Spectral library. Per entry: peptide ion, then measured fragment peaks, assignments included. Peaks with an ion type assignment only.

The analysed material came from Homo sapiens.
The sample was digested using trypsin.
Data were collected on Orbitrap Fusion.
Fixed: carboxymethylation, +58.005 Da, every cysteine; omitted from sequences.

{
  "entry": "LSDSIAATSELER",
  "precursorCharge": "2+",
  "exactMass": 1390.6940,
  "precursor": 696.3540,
  "peakList": [[175.119,22,"y1"],[201.124,11,"b2"],[298.140,10,"b3-H2O"],[316.151,14,"b3"],[385.173,18,"b4-H2O"],[403.188,12,"b4"],[633.315,12,"y5"],[734.371,14,"y6"],[805.408,49,"y7"],[876.444,100,"y8"]]
}
Estimated confidence: 99%

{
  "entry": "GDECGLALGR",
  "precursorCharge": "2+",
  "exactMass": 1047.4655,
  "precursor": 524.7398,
  "peakList": [[145.060,14,"a2"],[173.055,28,"b2"],[175.120,30,"y1"],[232.141,28,"y2"],[345.225,24,"y3"],[416.263,82,"y4"],[586.369,100,"y6"],[747.381,51,"y7"]]
}
Estimated confidence: 99%